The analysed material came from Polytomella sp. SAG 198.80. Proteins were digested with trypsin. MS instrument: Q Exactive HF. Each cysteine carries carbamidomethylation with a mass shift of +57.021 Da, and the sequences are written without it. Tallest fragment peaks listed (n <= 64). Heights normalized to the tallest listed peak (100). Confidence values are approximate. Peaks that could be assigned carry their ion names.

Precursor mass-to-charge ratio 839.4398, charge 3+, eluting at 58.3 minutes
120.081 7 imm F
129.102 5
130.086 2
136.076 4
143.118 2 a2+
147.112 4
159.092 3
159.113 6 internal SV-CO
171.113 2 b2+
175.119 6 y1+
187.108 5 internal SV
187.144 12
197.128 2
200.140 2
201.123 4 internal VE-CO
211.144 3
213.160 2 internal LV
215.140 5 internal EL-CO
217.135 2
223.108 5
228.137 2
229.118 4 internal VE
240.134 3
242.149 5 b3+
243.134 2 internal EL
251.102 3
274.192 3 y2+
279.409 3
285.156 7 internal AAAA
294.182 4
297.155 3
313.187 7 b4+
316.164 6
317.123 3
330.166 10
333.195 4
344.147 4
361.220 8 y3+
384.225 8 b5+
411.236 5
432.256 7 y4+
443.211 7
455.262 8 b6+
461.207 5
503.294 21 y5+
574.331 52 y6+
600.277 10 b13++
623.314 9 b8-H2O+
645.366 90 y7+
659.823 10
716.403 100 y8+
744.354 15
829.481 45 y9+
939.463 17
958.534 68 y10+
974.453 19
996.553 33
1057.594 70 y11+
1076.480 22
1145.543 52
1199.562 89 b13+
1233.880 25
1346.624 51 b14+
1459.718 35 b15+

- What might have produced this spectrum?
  {"VAAAAAGEGEKEDFLVELAAAAASVR": 0.99}

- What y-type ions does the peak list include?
  y1, y2, y3, y4, y5, y6, y7, y8, y9, y10 and y11.

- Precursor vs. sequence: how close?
  Error +2.3 ppm vs. calculated m/z 839.4379.

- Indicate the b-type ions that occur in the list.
  b2, b3, b4, b5, b6, b13, b14 and b15.